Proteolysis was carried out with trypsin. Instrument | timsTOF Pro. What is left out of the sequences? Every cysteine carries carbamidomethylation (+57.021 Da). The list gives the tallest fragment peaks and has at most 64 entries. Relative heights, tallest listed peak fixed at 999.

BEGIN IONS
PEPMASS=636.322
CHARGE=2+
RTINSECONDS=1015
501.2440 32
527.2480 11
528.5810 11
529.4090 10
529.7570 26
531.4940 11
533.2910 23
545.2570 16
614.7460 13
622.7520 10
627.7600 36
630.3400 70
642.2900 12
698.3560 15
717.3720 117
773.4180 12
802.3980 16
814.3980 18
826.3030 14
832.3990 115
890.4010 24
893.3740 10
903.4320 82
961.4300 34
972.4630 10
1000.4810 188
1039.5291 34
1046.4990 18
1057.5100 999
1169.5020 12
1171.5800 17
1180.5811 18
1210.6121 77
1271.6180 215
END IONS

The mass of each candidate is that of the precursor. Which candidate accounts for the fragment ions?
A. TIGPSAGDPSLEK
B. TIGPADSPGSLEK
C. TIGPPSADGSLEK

B, TIGPADSPGSLEK. b and y ions matched to peaks: 3 for A, 7 for B and 4 for C.

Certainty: almost certain, 99%
Annotation:
533.2910 y5
630.3400 y6
717.3720 y7
814.3980 y8-H2O
832.3990 y8
903.4320 y9
1000.4810 y10
1057.5100 y11